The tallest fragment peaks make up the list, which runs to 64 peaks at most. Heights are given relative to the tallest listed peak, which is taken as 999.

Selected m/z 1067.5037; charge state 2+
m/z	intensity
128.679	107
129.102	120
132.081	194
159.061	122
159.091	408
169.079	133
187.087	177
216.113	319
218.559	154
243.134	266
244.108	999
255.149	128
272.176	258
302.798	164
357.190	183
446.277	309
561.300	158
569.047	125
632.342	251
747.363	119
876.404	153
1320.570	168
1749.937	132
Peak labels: 129.10 = y1-H2O, 159.09 = imm W, 216.11 = a2, 243.13 = int LE, 244.11 = b2, 357.19 = b3, 446.28 = y3, 561.30 = y4, 632.34 = y5, 747.36 = y6, 876.40 = y7, 1320.57 = y11
Putative IDs:
  GWLESAGISDIEEDADWIK 90%
PTMs: none
Theoretical neutral mass: 2132.9902 Da
Mass error: +1.2 ppm
Explained intensity: 67%
Bond coverage: 8 of 18
Neutral mass: 2132.993 Da

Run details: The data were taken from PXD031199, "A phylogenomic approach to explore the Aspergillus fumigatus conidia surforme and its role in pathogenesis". Proteins were subjected to digestion with trypsin. MS/MS acquired on Q Exactive HF.